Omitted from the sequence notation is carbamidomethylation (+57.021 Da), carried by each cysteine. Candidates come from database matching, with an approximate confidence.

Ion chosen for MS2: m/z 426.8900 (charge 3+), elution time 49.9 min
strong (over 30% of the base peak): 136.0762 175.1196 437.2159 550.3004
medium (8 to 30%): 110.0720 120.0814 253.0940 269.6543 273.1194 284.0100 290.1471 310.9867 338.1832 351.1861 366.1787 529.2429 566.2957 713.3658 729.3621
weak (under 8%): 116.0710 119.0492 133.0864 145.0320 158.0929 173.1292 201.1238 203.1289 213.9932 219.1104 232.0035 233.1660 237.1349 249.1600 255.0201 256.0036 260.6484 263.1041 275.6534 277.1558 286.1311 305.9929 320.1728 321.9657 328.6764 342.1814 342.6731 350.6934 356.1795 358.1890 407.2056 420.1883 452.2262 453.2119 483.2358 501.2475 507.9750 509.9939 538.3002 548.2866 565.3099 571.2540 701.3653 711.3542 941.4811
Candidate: TVHN[Deamidated]LYLFDR
Posterior probability: 99%
PTMs: deamidation on N4; Precursor error: +6.0 ppm; Explained intensity: 80%; Bond coverage: 8 of 9; From protein: Trafficking protein particle complex subunit 1 (TRAPPC1, Q9Y5R8); Position in protein: 2-11; Precursor neutral mass: 1277.648 Da
Explained peaks: y3 at 437.22; y4 at 550.30; immonium Y at 136.08; y1 at 175.12; b5 at 566.30; b3 at 338.18; b6 at 729.36; y2 at 290.15; immonium F at 120.08; immonium H at 110.07; internal HN[Deamidated]L at 366.18; internal HN[Deamidated]LY at 529.24; internal HN[Deamidated] at 253.09; y5 at 713.37; y2-NH3 at 273.12; a2 at 173.13; b4 at 453.21; a5 at 538.30; internal LY-CO at 249.16; a6 at 701.37; y3-NH3 at 420.19; b3-H2O at 320.17; y3++ at 219.11; b6-H2O at 711.35; b2 at 201.12; y1-NH3 at 158.09; y4++ at 275.65; b5-H2O at 548.29; internal VH at 237.13; b6-H2O++ at 356.18; internal LY at 277.16; internal FD at 263.10; y7 at 941.48

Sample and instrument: Origin (species): Homo sapiens. Enzyme: trypsin. For these spectra the fragmentation method was HCD.